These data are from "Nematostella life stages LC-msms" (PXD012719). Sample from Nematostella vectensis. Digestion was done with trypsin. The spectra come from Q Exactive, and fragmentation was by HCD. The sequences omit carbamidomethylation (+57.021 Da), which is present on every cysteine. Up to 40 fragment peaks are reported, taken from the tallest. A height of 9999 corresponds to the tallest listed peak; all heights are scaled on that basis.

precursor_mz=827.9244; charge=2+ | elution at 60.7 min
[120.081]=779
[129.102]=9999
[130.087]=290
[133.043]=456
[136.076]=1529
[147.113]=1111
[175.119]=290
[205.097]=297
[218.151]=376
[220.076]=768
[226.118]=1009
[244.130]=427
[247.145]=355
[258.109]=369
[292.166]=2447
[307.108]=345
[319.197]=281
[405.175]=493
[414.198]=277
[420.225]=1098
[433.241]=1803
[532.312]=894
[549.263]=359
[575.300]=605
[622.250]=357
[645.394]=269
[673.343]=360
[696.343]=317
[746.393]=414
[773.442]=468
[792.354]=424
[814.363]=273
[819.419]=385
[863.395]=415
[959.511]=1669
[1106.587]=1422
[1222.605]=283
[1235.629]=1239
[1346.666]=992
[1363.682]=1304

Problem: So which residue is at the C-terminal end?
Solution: K, that is, lysine.

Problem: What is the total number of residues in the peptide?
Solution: Its length is 14 residues.

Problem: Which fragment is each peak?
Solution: 120.081 immonium F, 129.102 y1-H2O, 130.087 y1-NH3, 136.076 immonium Y, 147.113 y1, 205.097 internal FG, 218.151 y2, 258.109 internal QE, 292.166 b2, 405.175 internal QEF, 420.225 b3, 532.312 y5, 549.263 b4, 645.394 y6, 673.343 y12-H2O++, 696.343 b5, 746.393 y13++, 773.442 y7, 819.419 precursor-NH3++, 959.511 y9, 1106.587 y10, 1235.629 y11, 1346.666 y12-NH3, 1363.682 y12

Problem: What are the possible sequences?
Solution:
#1 YKQEFGEQLLNSAK (99%)